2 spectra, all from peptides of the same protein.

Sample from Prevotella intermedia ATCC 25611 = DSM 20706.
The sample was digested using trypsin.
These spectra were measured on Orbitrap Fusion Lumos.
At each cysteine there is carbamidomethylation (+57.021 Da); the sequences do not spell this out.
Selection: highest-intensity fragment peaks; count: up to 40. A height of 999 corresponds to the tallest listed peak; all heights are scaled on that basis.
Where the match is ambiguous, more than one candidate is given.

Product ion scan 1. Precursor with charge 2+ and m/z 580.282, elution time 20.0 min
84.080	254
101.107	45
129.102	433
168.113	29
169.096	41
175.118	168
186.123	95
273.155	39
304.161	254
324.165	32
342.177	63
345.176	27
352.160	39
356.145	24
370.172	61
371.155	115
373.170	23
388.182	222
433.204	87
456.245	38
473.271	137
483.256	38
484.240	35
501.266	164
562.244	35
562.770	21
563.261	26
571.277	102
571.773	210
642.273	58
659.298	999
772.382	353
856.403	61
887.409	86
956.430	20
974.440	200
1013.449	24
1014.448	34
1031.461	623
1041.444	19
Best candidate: KGSDIPEEER (99%)
Assigned peaks: 659.298 -> y5, 1031.461 -> y9, 772.382 -> y6, 304.161 -> y2, 84.080 -> immonium K-NH3, 388.182 -> b4, 571.773 -> precursor-NH3^2+, 974.440 -> y8, 175.118 -> y1, 501.266 -> b5, 473.271 -> a5, 371.155 -> b4-NH3, 571.277 -> precursor-H2O^2+, 186.123 -> b2, 433.204 -> y3, 887.409 -> y7, 370.172 -> b4-H2O, 856.403 -> b8, 642.273 -> y5-NH3, 101.107 -> a1, 169.096 -> b2-NH3, 273.155 -> b3, 483.256 -> b5-H2O, 562.244 -> y4, 484.240 -> b5-NH3, 168.113 -> b2-H2O, 1013.449 -> y9-H2O, 356.145 -> internal PEE, 373.170 -> internal GSDI, 956.430 -> y8-H2O

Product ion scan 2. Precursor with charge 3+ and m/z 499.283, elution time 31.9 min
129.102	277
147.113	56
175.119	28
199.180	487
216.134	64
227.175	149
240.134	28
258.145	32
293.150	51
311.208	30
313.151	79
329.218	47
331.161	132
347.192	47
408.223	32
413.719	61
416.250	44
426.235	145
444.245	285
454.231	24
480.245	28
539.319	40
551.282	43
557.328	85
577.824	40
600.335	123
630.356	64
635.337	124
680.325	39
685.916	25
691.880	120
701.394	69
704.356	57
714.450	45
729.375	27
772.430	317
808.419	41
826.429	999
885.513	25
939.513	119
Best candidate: ILDSKIPEGPVAEK (95%)
Assigned peaks: 826.429 -> y8, 199.180 -> a2, 444.245 -> internal LDSK, 129.102 -> y1-H2O, 227.175 -> b2, 331.161 -> internal DSK, 635.337 -> y12^2+, 600.335 -> y6, 691.880 -> y13^2+, 939.513 -> y9, 557.328 -> b5, 313.151 -> internal DSK-H2O, 216.134 -> internal SK, 413.719 -> y8^2+, 147.113 -> y1, 347.192 -> y3, 329.218 -> internal SKI, 551.282 -> internal PEGPVA, 808.419 -> y8-H2O, 577.824 -> y11^2+, 539.319 -> b5-H2O, 258.145 -> y2-H2O, 311.208 -> internal SKI-H2O, 480.245 -> internal PEGPV, 729.375 -> y7
Another precursor seems to contribute: IIAAGGELVR (2+), giving 175.119 -> y1, 630.356 -> y6, 701.394 -> y7, 772.430 -> y8, 885.513 -> y9

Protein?
succinate dehydrogenase (sdhA, A0A0S3UKA6).

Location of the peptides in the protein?
ILDSKIPEGPVAEK (4-17), KGSDIPEEER (313-322).

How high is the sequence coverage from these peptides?
Together they cover 24 out of 660 residues (4%).